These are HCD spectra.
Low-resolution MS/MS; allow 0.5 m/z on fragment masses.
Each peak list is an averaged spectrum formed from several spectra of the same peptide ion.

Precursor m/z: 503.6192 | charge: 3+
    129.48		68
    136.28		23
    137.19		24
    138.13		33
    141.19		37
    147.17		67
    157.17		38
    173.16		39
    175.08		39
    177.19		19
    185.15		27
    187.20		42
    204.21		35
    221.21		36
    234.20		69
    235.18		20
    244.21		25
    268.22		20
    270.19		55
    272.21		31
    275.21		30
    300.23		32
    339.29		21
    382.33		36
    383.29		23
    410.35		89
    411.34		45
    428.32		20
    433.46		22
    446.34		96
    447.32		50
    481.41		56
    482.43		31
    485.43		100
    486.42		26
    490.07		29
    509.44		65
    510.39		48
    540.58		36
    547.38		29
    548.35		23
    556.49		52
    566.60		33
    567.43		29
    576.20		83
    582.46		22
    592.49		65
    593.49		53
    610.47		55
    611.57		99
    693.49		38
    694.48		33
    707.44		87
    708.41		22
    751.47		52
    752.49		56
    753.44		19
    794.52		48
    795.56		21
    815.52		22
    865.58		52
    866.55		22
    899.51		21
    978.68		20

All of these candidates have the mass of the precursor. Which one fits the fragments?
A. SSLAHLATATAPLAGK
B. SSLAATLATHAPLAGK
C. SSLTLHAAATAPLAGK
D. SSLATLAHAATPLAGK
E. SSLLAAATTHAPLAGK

Candidate B. Matched b and y fragment ions: 9 for A, 16 for B, 8 for C, 10 for D and 10 for E.

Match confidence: very high
Ions assigned:
- 204.21: y_2
- 275.21: y_3
- 485.43: y_5
- 556.49: y_6
- 693.49: y_7
- 794.52: y_8
- 865.58: y_9
- 433.46: y_9++
- 978.68: y_10
- 490.07: y_10++
- 540.58: y_11++
- 576.20: y_12++
- 611.57: y_13++
- 175.08: b_2
- 157.17: b_2-H2O
- 270.19: b_3-H2O
- 147.17: y_1 or a_2
- 486.42: y_5 isotope
- 795.56: y_8 isotope
- 866.55: y_9 isotope